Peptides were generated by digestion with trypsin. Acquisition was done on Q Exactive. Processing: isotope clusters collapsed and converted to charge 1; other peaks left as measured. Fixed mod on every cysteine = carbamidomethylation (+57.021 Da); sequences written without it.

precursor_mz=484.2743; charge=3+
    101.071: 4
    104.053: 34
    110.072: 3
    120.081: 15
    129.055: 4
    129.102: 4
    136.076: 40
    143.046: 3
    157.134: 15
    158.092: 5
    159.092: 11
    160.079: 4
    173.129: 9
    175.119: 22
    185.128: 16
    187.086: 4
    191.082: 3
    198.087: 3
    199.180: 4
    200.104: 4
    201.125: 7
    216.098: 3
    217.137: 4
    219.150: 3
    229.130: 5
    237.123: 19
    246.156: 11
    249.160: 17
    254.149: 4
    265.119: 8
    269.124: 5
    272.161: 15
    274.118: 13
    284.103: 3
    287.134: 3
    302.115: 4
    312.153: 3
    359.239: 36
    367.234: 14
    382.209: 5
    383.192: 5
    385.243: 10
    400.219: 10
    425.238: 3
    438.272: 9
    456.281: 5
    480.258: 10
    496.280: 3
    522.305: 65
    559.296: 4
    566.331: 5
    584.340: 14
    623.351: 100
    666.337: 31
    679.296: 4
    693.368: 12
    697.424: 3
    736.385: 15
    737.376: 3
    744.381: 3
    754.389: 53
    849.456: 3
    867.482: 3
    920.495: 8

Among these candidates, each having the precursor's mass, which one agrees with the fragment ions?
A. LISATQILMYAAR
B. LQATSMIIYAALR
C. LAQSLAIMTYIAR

Best fit: C
How many b and y ions does each candidate match? 4 for A, 2 for B and 11 for C.

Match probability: 0.95
Fragment annotation:
Imm-Q	101.071
Imm-M	104.053
Imm-Y	136.076
a2	157.134
y1-17	158.092
SL-28 internal	173.129
y1	175.119
b2	185.128
QS-18 internal	198.087
AQ internal	200.104
SL internal	201.125
QS internal	216.098
y2-17	229.130
TY-28 internal	237.123
y2	246.156
SLA-18 internal	254.149
TY internal	265.119
AQS-18 internal	269.124
SLA internal	272.161
AQS internal	287.134
y3	359.239
b4-18	382.209
b4-17	383.192
SLAI internal	385.243
b4	400.219
y7-18^2	425.238
b5-17	496.280
y4	522.305
b6-18	566.331
b6	584.340
y5	623.351
b7	697.424
y6-18	736.385
y6	754.389
y7-18	849.456
y7	867.482
y8-18	920.495